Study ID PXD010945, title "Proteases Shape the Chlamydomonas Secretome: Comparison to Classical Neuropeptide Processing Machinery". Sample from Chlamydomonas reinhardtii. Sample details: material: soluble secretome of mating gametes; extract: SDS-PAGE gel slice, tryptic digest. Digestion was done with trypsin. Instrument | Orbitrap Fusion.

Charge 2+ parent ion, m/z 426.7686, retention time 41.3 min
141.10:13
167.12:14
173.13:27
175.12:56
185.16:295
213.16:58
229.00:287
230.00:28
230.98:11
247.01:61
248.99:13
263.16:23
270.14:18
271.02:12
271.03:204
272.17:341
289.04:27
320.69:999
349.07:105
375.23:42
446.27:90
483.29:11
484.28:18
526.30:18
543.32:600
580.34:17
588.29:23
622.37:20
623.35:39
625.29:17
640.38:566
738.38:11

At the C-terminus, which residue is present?
That is arginine (R).

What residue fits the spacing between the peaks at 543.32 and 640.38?
A residue mass of 97.05, that of proline (P), matches the observed gap of 97.06.

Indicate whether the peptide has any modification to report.
Negative.

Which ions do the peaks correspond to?
175.12 -> y1 | 375.23 -> y3 | 446.27 -> y4 | 543.32 -> y5 | 272.17 -> y5^2 | 640.38 -> y6 | 320.69 -> y6^2 | 213.16 -> b2 | 526.30 -> y5-NH3 | 263.16 -> y5-H2O^2 | 622.37 -> y6-H2O | 623.35 -> y6-NH3 | 185.16 -> a2 | 270.14 -> internal PAT

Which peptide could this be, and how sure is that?
VLPPATVR
Posterior probability: 99%

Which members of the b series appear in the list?
b2.

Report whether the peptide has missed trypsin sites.
Missed cleavages: none.

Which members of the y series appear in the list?
y1, y3, y4, y5 and y6.

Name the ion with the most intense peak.
The peak at m/z 320.69 is the ion y6^2, which here means the last 6 residues (PPATVR), charge 2+.